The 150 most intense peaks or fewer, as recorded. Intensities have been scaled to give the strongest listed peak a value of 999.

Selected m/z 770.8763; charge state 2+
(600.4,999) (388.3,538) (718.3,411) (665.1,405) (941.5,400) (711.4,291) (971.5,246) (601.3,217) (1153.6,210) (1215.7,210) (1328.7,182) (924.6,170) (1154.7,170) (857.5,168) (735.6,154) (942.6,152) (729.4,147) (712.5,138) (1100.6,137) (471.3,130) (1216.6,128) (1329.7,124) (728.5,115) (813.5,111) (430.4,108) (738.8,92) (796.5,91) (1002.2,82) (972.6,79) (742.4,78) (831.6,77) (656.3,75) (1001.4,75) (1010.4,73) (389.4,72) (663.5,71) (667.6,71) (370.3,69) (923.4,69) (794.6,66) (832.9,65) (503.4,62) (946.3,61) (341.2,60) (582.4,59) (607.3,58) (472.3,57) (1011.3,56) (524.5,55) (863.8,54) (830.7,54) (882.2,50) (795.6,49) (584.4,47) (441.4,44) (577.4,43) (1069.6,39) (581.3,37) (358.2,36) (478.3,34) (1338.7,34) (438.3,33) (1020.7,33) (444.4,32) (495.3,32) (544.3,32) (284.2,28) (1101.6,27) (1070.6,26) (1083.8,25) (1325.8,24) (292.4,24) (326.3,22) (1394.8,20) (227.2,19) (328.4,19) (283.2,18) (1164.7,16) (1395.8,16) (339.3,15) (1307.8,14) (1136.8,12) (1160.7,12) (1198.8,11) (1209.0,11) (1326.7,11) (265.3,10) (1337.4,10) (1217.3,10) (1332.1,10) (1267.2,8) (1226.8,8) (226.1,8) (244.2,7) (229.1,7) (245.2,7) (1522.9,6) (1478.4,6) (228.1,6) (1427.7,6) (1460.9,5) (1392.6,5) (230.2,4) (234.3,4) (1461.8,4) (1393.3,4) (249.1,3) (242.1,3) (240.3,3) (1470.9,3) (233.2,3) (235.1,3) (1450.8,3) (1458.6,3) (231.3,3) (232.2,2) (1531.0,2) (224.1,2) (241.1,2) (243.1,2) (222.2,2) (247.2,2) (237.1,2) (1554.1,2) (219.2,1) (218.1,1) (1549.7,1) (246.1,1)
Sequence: LVLDENEQPDPSGK (0.99)
Formula: C65H105N17O26 | Calculated monoisotopic mass: 1539.7417 Da | Precursor error: -2.3 ppm | Explained intensity: 64% | Cleavages seen: 10 of 13 | Organism: Homo sapiens | Neutral mass: 1539.738 Da | Stretches of unproven order: L1-V2, P11-G13
Fragment matches:
  326.3 b3
  370.3 y4-H2O
  388.3 y4
  389.4 y4 M+1
  441.4 b4
  503.4 y5
  582.4 y6-H2O
  600.4 y6
  601.3 y6 M+1
  665.1 y12²⁺
  667.6 b6-NH3
  711.4 y7-NH3
  712.5 y7-NH3 M+1
  728.5 y7
  796.5 b7-NH3
  813.5 b7
  857.5 y8
  924.6 b8-NH3
  941.5 b8
  942.6 b8 M+1
  971.5 y9
  972.6 y9 M+1
  1020.7 b9-H2O
  1100.6 y10
  1101.6 y10 M+1
  1153.6 b10
  1154.7 b10 M+1
  1215.7 y11
  1216.6 y11 M+1
  1328.7 y12
  1329.7 y12 M+1
  1394.8 b13
  1395.8 b13 M+1

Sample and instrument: The sample was taken from Homo sapiens. Conditions of this sample: strain: MDA-MB-231; material: cells; extract: avidin pulldown of biotinylated proteins. The proteins underwent trypsin digestion. The instrument used was LTQ Orbitrap Velos. The fragment scans are low resolution (about ±0.5 m/z).